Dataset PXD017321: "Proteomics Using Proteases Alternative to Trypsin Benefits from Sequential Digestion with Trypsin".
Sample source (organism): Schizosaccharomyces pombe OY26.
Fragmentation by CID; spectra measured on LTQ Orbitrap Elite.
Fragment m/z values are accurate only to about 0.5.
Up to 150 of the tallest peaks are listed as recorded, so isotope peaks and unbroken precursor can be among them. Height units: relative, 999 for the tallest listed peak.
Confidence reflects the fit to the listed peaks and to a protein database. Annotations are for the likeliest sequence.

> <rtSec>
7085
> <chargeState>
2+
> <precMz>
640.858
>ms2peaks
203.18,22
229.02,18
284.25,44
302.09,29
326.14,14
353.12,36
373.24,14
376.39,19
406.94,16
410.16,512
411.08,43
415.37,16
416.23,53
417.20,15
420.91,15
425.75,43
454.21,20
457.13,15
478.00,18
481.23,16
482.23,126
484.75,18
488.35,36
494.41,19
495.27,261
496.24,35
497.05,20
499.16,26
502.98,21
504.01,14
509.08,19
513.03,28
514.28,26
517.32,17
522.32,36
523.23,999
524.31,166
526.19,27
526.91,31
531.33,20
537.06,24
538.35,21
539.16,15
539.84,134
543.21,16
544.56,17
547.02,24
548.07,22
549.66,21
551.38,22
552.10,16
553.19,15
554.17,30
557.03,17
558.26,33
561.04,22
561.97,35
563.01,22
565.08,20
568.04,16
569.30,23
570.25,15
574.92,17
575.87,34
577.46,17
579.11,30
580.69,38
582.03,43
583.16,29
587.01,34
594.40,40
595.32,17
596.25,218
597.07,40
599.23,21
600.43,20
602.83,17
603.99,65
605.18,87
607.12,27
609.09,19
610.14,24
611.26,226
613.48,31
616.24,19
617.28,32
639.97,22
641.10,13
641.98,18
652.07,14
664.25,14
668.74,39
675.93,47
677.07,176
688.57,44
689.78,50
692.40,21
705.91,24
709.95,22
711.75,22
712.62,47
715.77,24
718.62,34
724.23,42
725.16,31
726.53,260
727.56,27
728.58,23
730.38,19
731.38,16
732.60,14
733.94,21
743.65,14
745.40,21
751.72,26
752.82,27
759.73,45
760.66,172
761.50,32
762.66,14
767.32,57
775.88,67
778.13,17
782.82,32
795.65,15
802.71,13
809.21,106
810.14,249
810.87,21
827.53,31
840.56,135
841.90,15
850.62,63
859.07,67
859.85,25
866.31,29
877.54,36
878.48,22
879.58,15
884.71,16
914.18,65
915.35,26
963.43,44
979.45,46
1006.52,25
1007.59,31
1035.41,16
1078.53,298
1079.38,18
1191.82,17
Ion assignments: {"203.18": "y2", "302.09": "y3", "514.28": "y5", "827.53": "y8", "454.21": "b5", "551.38": "b6", "767.32": "b8", "979.45": "b10", "1078.53": "b11", "523.23": "a6", "1079.38": "b11 iso1"}
Ranking:
1. DLPAGPSEVLVIA | highly likely
Modifications: none | Share of listed intensity explained: 20% | Bonds covered: 5 of 12 | Measured neutral mass: 1279.701 Da | Order not fixed by the main ion series: D1-G5, S7-E8, V9-L10, I12-A13